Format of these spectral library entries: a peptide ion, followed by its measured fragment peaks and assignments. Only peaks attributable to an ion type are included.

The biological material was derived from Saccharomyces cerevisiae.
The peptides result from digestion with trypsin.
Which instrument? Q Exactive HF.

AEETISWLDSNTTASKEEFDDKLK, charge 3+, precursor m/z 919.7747
- 201.087 -> I=100 "b2"
- 213.087 -> I=47 "internal-ET-H2O"
- 216.098 -> I=10 "internal-NT"
- 229.118 -> I=17 "internal-LD"
- 231.098 -> I=20 "internal-ET"
- 241.082 -> I=14 "internal-EE-H2O"
- 244.129 -> I=7 "internal-DK"
- 246.124 -> I=31 "internal-SW-CO"
- 259.092 -> I=11 "internal-EE"
- 260.197 -> I=24 "y2"
- 274.118 -> I=71 "internal-SW"
- 330.129 -> I=16 "b3"
- 357.212 -> I=6 "internal-DKL"
- 388.291 -> I=23 "y3"
- 413.166 -> I=54 "b4-H2O"
- 431.177 -> I=25 "b4"
- 472.239 -> I=6 "internal-DDKL"
- 503.319 -> I=23 "y4"
- 526.250 -> I=6 "b5-H2O"
- 618.345 -> I=11 "y5"
- 765.414 -> I=12 "y6"
- 856.922 -> I=7 "y15^2"
- 894.456 -> I=12 "y7"
- 914.432 -> I=13 "y16^2"
- 970.971 -> I=12 "y17^2"
- 1005.490 -> I=13 "y8-H2O"
- 1023.500 -> I=20 "y8"
- 1238.627 -> I=28 "y10"
- 1309.668 -> I=23 "y11"
- 1410.713 -> I=19 "y12"
- 1511.759 -> I=15 "y13"
- 1625.798 -> I=6 "y14"
- 1712.819 -> I=15 "y15"
- 1827.854 -> I=15 "y16"
Certainty: secure

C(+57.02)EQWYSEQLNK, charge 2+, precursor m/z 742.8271
- 129.102 -> I=93 "y1-H2O"
- 133.043 -> I=64 "a1"
- 136.076 -> I=73 "immonium Y"
- 147.113 -> I=52 "y1"
- 244.129 -> I=14 "y2-NH3"
- 261.155 -> I=71 "y2"
- 262.086 -> I=100 "a2"
- 290.080 -> I=87 "b2"
- 327.131 -> I=12 "internal-SEQ-H2O"
- 345.140 -> I=38 "internal-SEQ"
- 371.192 -> I=19 "internal-EQL"
- 374.240 -> I=13 "y3"
- 400.126 -> I=13 "b3-H2O"
- 418.139 -> I=85 "b3"
- 485.271 -> I=35 "y4-NH3"
- 631.339 -> I=20 "y5"
- 718.371 -> I=45 "y6"
- 881.429 -> I=17 "y7"
Certainty: secure

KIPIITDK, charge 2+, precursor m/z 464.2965
- 70.066 -> I=26 "immonium P"
- 74.061 -> I=2 "immonium T"
- 84.081 -> I=46 "immonium K-NH3"
- 129.102 -> I=100 "y1-H2O"
- 147.113 -> I=12 "y1"
- 214.191 -> I=2 "a2"
- 224.176 -> I=4 "b2-H2O"
- 242.186 -> I=3 "b2"
- 262.139 -> I=9 "y2"
- 312.155 -> I=2 "internal-ITD-H2O"
- 324.228 -> I=7 "internal-IPI"
- 330.165 -> I=1 "internal-ITD"
- 343.708 -> I=2 "y6^2"
- 345.177 -> I=4 "y3-H2O"
- 363.187 -> I=18 "y3"
- 425.276 -> I=2 "internal-PIIT"
- 458.262 -> I=2 "y4-H2O"
- 476.271 -> I=15 "y4"
- 540.304 -> I=2 "internal-PIITD"
- 589.354 -> I=3 "y5"
- 686.408 -> I=9 "y6"
Certainty: secure

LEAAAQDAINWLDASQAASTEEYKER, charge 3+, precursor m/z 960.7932
- 200.103 -> I=18 "internal-AQ"
- 214.118 -> I=13 "internal-AAA"
- 215.139 -> I=65 "a2"
- 228.134 -> I=9 "internal-IN"
- 243.134 -> I=100 "b2"
- 254.113 -> I=10 "internal-EAA-H2O"
- 271.140 -> I=9 "internal-AAQ"
- 272.124 -> I=11 "internal-EAA"
- 273.134 -> I=18 "internal-NW-CO"
- 287.135 -> I=7 "y2-NH3"
- 301.129 -> I=20 "internal-NW"
- 304.161 -> I=9 "y2"
- 314.171 -> I=60 "b3"
- 343.161 -> I=9 "internal-EAAA"
- 357.213 -> I=7 "a4"
- 385.208 -> I=13 "b4"
- 386.167 -> I=19 "internal-AAQD"
- 432.256 -> I=12 "y3"
- 529.241 -> I=13 "internal-NWLD"
- 595.320 -> I=34 "y4"
- 724.362 -> I=28 "y5"
- 770.366 -> I=6 "b8"
- 853.404 -> I=20 "y6"
- 954.455 -> I=22 "y7"
- 1041.484 -> I=58 "y8"
- 1112.521 -> I=79 "y9"
- 1165.557 -> I=6 "b11-H2O"
- 1166.539 -> I=9 "b11-NH3"
- 1293.605 -> I=7 "y11-H2O"
- 1294.597 -> I=19 "y11-NH3"
- 1311.621 -> I=28 "y11"
- 1381.629 -> I=7 "y12-NH3"
- 1398.650 -> I=68 "y12"
- 1452.670 -> I=8 "y13-NH3"
- 1469.686 -> I=58 "y13"
- 1566.705 -> I=7 "y14-H2O"
- 1567.700 -> I=16 "y14-NH3"
- 1584.715 -> I=67 "y14"
- 1680.781 -> I=9 "b16-NH3"
- 1697.799 -> I=43 "b16"
- 1883.880 -> I=17 "y16"
- 1980.899 -> I=6 "y17-NH3"
- 1997.922 -> I=14 "y17"
Certainty: secure